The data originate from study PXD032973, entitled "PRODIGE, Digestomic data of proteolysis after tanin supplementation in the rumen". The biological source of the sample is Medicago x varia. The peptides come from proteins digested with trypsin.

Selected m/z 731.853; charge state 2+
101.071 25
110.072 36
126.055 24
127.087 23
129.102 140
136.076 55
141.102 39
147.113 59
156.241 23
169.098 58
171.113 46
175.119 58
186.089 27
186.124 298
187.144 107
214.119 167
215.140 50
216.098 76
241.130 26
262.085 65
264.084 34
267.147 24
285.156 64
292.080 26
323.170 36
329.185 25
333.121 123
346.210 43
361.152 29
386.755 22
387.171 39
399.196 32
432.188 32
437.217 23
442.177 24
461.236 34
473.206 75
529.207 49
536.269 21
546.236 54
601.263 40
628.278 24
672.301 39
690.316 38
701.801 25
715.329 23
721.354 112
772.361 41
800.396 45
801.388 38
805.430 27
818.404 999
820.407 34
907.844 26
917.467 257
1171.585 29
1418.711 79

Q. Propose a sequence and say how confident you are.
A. NVANM[Oxidation]VPPYDQAK (almost certain)

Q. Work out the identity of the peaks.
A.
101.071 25 immonium Q
110.072 36 none
126.055 24 none
127.087 23 none
129.102 140 y1-H2O
136.076 55 immonium Y
141.102 39 none
147.113 59 y1
156.241 23 none
169.098 58 none
171.113 46 int VA
175.119 58 none
186.089 27 int AN
186.124 298 a2
187.144 107 none
214.119 167 b2
215.140 50 none
216.098 76 none
241.130 26 none
262.085 65 int NM[Oxidation]
264.084 34 none
267.147 24 b3-H2O
285.156 64 b3
292.080 26 none
323.170 36 none
329.185 25 y3-NH3
333.121 123 int ANM[Oxidation]
346.210 43 y3
361.152 29 int NM[Oxidation]V
386.755 22 none
387.171 39 none
399.196 32 b4
432.188 32 none
437.217 23 none
442.177 24 none
461.236 34 y4
473.206 75 int PPYD
529.207 49 b5-NH3
536.269 21 none
546.236 54 b5
601.263 40 int PPYDQ
628.278 24 b6-NH3
672.301 39 int PPYDQA
690.316 38 none
701.801 25 none
715.329 23 none
721.354 112 y6
772.361 41 none
800.396 45 y7-H2O
801.388 38 y7-NH3
805.430 27 none
818.404 999 y7
820.407 34 none
907.844 26 none
917.467 257 y8
1171.585 29 none
1418.711 79 none

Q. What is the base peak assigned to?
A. The ion y7 gives the peak at m/z 818.404; it corresponds to the last 7 residues (PPYDQAK), charge 1+.

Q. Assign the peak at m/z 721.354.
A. Ion y6 is the peak at m/z 721.354: the last 6 residues (PYDQAK), charge 1+.